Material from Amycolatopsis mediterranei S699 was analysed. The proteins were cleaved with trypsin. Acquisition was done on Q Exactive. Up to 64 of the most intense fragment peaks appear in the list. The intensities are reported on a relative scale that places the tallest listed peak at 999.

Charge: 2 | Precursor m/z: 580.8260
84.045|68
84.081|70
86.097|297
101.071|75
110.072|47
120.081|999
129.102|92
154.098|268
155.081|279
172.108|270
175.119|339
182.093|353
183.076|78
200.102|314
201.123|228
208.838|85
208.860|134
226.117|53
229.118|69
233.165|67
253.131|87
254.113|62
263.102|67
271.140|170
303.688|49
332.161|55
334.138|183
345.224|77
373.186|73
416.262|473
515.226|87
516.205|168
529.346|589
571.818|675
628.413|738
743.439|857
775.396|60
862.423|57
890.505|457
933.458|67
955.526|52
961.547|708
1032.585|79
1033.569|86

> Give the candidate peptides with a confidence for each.
QAAFDVLAAVR
Certainty: confident

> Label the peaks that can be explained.
120.081 = immonium F; 743.439 = y7; 628.413 = y6; 961.547 = y9; 571.818 = p-H2O++; 529.346 = y5; 416.262 = y4; 890.505 = y8; 182.093 = b2-H2O; 175.119 = y1; 200.102 = b2; 86.097 = immonium L/I; 172.108 = a2; 334.138 = internal AFD; 271.140 = b3; 516.205 = b5-NH3; 515.226 = b5-H2O; 253.131 = b3-H2O; 1032.585 = y10; 183.076 = b2-NH3; 345.224 = y3; 101.071 = a1; 84.045 = immonium Q-NH3; 263.102 = internal FD; 254.113 = b3-NH3

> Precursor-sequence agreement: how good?
The mass error is +2.1 ppm, as the calculated m/z is 580.8248.

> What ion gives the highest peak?
The peak at m/z 120.081 comes from immonium F, that is, the immonium ion of phenylalanine.

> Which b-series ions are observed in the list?
b2 and b3.